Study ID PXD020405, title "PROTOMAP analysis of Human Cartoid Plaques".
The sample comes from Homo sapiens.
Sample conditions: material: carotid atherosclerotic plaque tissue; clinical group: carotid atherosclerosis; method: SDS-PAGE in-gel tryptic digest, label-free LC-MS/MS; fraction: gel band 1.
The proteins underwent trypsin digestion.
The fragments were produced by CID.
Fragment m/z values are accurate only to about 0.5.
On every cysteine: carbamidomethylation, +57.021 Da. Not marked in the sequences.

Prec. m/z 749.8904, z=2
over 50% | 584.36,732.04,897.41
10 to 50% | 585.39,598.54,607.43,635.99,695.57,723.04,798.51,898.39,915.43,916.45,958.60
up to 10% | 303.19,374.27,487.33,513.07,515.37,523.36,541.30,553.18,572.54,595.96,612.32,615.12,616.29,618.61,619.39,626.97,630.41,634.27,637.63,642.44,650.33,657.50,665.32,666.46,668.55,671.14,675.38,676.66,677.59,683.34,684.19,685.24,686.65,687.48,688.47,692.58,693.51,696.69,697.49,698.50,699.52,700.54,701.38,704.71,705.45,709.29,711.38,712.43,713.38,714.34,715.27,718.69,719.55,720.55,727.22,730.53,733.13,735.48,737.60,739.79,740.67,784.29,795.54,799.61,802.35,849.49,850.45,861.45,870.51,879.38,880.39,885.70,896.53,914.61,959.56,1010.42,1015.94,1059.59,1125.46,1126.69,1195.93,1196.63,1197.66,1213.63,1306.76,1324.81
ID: (fo)-SLGPGTCTLPLAQR (85%)
Modified residues: formylation on the N-terminus
Precursor error: +3.5 ppm
Matched intensity: 60%
Backbone bonds with an ion: 10 of 13
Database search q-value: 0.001
Taxon: Homo sapiens
Stretches of unproven order: P4-G5, P10-L11, Q13-R14
Ions assigned: y2+ at 303.19; y3+ at 374.27; b6-H2O+ at 523.36; b6+ at 541.30; y5+ at 584.36; y5+ M+1 at 585.39; y11-H2O++ at 598.54; y11++ at 607.43; y12++ at 635.99; b7-H2O+ at 683.34; b7-H2O+ M+1 at 684.19; y13++ at 692.58; y6+ at 697.49; y6+ M+1 at 698.50; b7+ at 701.38; b8-H2O+ at 784.29; y7+ at 798.51; y7+ M+1 at 799.61; b8+ at 802.35; b9-H2O+ at 897.41; b9-H2O+ M+1 at 898.39; b9+ at 915.43; b9+ M+1 at 916.45; y8+ at 958.60; y8+ M+1 at 959.56; y9+ at 1059.59; b11+ at 1125.46